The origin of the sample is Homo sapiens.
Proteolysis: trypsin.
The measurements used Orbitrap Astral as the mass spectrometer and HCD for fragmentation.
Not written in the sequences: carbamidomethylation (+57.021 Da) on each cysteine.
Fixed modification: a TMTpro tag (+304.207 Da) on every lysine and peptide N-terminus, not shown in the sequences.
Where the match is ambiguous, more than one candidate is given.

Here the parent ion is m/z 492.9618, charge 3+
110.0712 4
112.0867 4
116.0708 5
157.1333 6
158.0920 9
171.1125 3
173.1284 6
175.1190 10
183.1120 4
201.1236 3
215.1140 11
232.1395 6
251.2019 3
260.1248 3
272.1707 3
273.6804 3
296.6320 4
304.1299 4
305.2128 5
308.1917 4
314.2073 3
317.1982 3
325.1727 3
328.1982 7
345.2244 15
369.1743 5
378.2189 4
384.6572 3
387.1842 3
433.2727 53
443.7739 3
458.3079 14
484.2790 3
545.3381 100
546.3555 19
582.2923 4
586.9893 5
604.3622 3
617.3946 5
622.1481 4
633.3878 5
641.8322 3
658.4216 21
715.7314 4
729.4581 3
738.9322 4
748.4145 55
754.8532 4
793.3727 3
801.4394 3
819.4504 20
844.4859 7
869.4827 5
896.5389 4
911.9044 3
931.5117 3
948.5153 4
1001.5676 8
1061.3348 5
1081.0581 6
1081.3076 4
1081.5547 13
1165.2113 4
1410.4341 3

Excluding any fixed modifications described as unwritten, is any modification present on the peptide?
The answer is no.

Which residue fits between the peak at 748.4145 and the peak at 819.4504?
Difference 71.0359, in line with alanine (A) (residue mass 71.0371).

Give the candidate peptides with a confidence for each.
#1 QLSDAISIIGR: secure

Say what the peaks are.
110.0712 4 unknown
112.0867 4 imm. R-NH3
116.0708 5 unknown
157.1333 6 unknown
158.0920 9 y1-NH3
171.1125 3 internal IG
173.1284 6 internal LS-CO
175.1190 10 y1
183.1120 4 internal LS-H2O
201.1236 3 internal LS
215.1140 11 y2-NH3
232.1395 6 y2
251.2019 3 unknown
260.1248 3 unknown
272.1707 3 unknown
273.6804 3 unknown
296.6320 4 unknown
304.1299 4 unknown
305.2128 5 cleaved tag
308.1917 4 unknown
314.2073 3 internal ISI
317.1982 3 unknown
325.1727 3 unknown
328.1982 7 y3-NH3
345.2244 15 y3
369.1743 5 unknown
378.2189 4 unknown
384.6572 3 unknown
387.1842 3 internal LSDA
433.2727 53 b1
443.7739 3 unknown
458.3079 14 y4
484.2790 3 unknown
545.3381 100 y5
546.3555 19 b2
582.2923 4 unknown
586.9893 5 unknown
604.3622 3 unknown
617.3946 5 unknown
622.1481 4 unknown
633.3878 5 b3
641.8322 3 unknown
658.4216 21 y6
715.7314 4 unknown
729.4581 3 y7
738.9322 4 p^2
748.4145 55 b4
754.8532 4 unknown
793.3727 3 unknown
801.4394 3 b5-H2O
819.4504 20 b5
844.4859 7 y8
869.4827 5 unknown
896.5389 4 unknown
911.9044 3 unknown
931.5117 3 y9
948.5153 4 unknown
1001.5676 8 unknown
1061.3348 5 unknown
1081.0581 6 unknown
1081.3076 4 unknown
1081.5547 13 unknown
1165.2113 4 unknown
1410.4341 3 unknown

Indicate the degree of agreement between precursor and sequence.
With a calculated m/z of 492.9617, the error comes to +0.2 ppm.

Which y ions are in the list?
y1, y2, y3, y4, y5, y6, y7, y8 and y9.

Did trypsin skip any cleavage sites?
The peptide contains none.

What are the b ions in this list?
b1, b2, b3, b4 and b5.